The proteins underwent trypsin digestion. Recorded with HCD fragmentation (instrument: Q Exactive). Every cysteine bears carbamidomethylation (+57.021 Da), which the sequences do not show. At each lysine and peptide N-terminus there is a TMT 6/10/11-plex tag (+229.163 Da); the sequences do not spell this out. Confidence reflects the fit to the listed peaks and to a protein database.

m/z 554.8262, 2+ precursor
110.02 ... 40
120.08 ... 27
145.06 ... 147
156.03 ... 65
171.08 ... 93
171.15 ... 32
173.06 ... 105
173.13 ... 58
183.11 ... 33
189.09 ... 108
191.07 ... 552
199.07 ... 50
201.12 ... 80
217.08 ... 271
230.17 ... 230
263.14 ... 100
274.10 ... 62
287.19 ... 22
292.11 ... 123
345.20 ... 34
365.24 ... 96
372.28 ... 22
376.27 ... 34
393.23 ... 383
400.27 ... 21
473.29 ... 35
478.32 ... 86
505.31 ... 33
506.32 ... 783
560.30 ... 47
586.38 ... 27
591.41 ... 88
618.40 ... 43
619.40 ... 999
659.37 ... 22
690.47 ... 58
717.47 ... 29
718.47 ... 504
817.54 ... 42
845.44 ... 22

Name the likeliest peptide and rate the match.
  YLIVVTDG, near certain, 99%

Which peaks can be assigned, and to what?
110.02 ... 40 [?]
120.08 ... 27 [?]
145.06 ... 147 [?]
156.03 ... 65 [?]
171.08 ... 93 [?]
171.15 ... 32 [?]
173.06 ... 105 [y2-H2O]
173.13 ... 58 [int VT-CO]
183.11 ... 33 [int VT-H2O]
189.09 ... 108 [int TD-CO]
191.07 ... 552 [y2]
199.07 ... 50 [int TD-H2O]
201.12 ... 80 [int VT]
217.08 ... 271 [int TD]
230.17 ... 230 [tag ion]
263.14 ... 100 [?]
274.10 ... 62 [y3-H2O]
287.19 ... 22 [?]
292.11 ... 123 [y3]
345.20 ... 34 [?]
365.24 ... 96 [a1]
372.28 ... 22 [?]
376.27 ... 34 [?]
393.23 ... 383 [b1]
400.27 ... 21 [?]
473.29 ... 35 [?]
478.32 ... 86 [a2]
505.31 ... 33 [?]
506.32 ... 783 [b2]
560.30 ... 47 [?]
586.38 ... 27 [?]
591.41 ... 88 [a3]
618.40 ... 43 [?]
619.40 ... 999 [b3]
659.37 ... 22 [?]
690.47 ... 58 [a4]
717.47 ... 29 [?]
718.47 ... 504 [b4]
817.54 ... 42 [b5]
845.44 ... 22 [?]

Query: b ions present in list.
b1, b2, b3, b4 and b5.

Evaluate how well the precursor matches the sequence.
0.0 ppm, based on a calculated m/z of 554.8262.

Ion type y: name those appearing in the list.
y2 and y3.

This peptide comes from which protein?
Collagen alpha-1(VI) chain (COL6A1, P12109), residues 152 to 159.